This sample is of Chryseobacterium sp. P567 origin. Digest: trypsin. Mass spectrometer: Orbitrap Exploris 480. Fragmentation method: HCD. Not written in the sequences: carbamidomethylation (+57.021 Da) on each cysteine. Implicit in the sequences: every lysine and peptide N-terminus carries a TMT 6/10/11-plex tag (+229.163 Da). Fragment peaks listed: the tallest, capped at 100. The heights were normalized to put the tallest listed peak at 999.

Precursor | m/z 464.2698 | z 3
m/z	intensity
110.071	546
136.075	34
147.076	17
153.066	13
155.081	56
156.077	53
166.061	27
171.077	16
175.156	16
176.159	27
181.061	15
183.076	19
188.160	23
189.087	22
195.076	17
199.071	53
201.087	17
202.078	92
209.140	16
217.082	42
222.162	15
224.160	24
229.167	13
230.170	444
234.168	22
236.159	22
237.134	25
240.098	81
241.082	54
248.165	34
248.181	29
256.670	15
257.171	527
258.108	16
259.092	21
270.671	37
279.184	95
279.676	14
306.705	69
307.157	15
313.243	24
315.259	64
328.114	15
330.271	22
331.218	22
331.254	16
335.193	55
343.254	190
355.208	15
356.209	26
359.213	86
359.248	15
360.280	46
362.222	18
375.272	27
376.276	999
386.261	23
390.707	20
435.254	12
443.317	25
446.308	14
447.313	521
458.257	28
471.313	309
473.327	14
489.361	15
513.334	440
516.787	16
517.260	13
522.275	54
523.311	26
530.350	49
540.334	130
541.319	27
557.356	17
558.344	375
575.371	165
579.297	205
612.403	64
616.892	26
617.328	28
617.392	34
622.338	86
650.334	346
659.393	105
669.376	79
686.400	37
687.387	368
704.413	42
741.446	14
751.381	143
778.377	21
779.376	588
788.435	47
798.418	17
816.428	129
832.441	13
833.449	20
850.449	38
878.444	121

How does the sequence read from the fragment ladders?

Since the precursor at m/z 464.2698 has charge 3+, its neutral mass is 1389.788 Da.

y series, reading in from the C-terminus, initial value water plus a proton (19.018):
y1 376.276: +357.258 = K(+229.16)
y2 447.313: +71.037 = A
y3 575.371: +128.058 = Q
y4 704.413: +129.042 = E
y5 833.449: +129.036 = E
Remainder from the last y ion to MH+: 557.35 = an unresolved gap

From the N-terminus, the b series, with one proton (1.007) as its origin:
b1 343.254: +342.247 = L/I with the terminal +229.16
b2 471.313: +128.059 = Q
b3 558.344: +87.031 = S
b4 687.387: +129.043 = E
b5 816.428: +129.041 = E
Between the last b ion and the whole peptide (MH+ - H2O): 556.36 = an unresolved gap

With a calculated mass of 1389.787 Da, IQSEEQAK is the matched peptide. Caveat: nothing in these steps tells L from I.

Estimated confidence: 99%
Interpreted peaks: 376.276: y1; 447.313: y2; 224.160: y2++; 575.371: y3; 704.413: y4; 833.449: y5; 343.254: b1; 471.313: b2; 558.344: b3; 687.387: b4; 816.428: b5; 359.248: y1-NH3; 557.356: y3-H2O; 279.676: y3-NH3++; 686.400: y4-H2O; 540.334: b3-H2O; 541.319: b3-NH3; 669.376: b4-H2O; 798.418: b5-H2O; 315.259: a1; 443.317: a2; 530.350: a3; 659.393: a4; 788.435: a5; 230.170: whole tag